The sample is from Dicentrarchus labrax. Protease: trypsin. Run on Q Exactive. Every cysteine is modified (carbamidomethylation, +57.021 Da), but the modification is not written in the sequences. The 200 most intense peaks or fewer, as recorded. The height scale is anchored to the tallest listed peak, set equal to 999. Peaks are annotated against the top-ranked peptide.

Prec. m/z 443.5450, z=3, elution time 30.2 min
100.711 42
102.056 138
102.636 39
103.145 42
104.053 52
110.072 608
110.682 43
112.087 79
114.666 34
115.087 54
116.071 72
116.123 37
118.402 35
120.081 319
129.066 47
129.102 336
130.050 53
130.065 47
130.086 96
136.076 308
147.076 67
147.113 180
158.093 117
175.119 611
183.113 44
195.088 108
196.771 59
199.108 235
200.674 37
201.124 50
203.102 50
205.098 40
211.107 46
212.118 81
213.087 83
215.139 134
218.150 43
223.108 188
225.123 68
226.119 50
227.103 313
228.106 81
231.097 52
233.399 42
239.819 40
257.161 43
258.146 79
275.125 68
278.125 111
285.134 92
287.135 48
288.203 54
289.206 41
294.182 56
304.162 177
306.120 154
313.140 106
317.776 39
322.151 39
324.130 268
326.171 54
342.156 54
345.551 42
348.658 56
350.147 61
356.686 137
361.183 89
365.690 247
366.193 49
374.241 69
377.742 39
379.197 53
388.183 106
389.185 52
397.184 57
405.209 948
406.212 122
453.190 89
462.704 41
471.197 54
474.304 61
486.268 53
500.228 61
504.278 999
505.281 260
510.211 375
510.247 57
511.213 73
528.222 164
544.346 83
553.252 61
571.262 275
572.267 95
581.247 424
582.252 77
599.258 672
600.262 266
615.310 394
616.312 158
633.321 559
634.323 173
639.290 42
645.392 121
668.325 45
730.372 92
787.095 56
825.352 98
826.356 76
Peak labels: 175.119 = y(1) | 304.162 = y(2) | 405.209 = y(3) | 504.278 = y(4) | 633.321 = y(5) | 730.372 = y(6) | 365.690 = y(6)^2+ | 324.130 = b(3) | 471.197 = b(4) | 528.222 = b(5) | 599.258 = b(6) | 348.658 = b(7)^2+ | 825.352 = b(8) | 158.093 = y(1)-NH3 | 287.135 = y(2)-NH3 | 388.183 = y(3)-NH3 | 486.268 = y(4)-H2O | 615.310 = y(5)-H2O | 356.686 = y(6)-H2O^2+ | 306.120 = b(3)-H2O | 453.190 = b(4)-H2O | 510.211 = b(5)-H2O | 581.247 = b(6)-H2O | 102.056 = a(1) | 500.228 = a(5) | 571.262 = a(6) | 129.066 = internal GA | 183.113 = internal VT-H2O | 195.088 = internal GH | 199.108 = internal PE-CO | 201.124 = internal VT | 203.102 = internal TE-CO | 205.098 = internal FG | 213.087 = internal TE-H2O | 226.119 = internal GAP | 227.103 = internal PE | 231.097 = internal TE | 285.134 = internal HF | 326.171 = internal PEV | 342.156 = internal GHF | 110.072 = immonium H | 112.087 = immonium R-NH3 | 120.081 = immonium F | 228.106 = internal PE 13C | 366.193 = y(6)^2+ 13C | 389.185 = y(3)-NH3 13C | 406.212 = y(3) 13C | 505.281 = y(4) 13C | 511.213 = b(5)-H2O 13C | 572.267 = a(6) 13C | 582.252 = b(6)-H2O 13C | 600.262 = b(6) 13C | 616.312 = y(5)-H2O 13C | 634.323 = y(5) 13C | 826.356 = b(8) 13C
Leading candidate: EGHFGAPEVTER
Confidence in the match: confident, 99%
Elemental formula: C57H85N17O20
Share of listed intensity explained: 74%
Bonds covered: 9 of 11
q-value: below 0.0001
Taxon: Dicentrarchus labrax
Neutral mass: 1327.613 Da
Stretches of unproven order: E1-H3